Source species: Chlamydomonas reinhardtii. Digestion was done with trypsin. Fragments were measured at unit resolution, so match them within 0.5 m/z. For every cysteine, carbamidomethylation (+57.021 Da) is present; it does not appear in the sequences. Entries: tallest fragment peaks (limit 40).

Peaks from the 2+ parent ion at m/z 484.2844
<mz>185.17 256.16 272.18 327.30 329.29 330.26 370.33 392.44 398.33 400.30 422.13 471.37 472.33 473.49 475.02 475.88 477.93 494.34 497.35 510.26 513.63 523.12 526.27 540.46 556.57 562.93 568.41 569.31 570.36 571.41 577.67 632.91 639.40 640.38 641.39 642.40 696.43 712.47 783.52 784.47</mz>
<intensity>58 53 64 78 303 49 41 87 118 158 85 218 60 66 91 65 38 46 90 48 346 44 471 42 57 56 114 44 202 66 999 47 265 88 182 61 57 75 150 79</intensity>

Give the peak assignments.
272.18 = y(2), 329.29 = y(3), 400.30 = y(4), 471.37 = y(5), 570.36 = y(6), 641.39 = y(7), 712.47 = y(8), 783.52 = y(9), 392.44 = y(9)++, 185.17 = b(2), 256.16 = b(3), 327.30 = b(4), 398.33 = b(5), 497.35 = b(6), 568.41 = b(7), 639.40 = b(8), 696.43 = b(9), 370.33 = a(5), 540.46 = a(7), 472.33 = y(5) 13C, 569.31 = b(7) 13C, 571.41 = y(6) 13C, 640.38 = b(8) 13C, 642.40 = y(7) 13C, 784.47 = y(9) 13C

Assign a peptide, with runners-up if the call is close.
LAAAAVAAGPR
Confidence: secure, 99%

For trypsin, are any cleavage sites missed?
Missed cleavages: none.

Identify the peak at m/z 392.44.
m/z 392.44 is identified as y(9)++, representing the last 9 residues (AAAVAAGPR), charge 2+.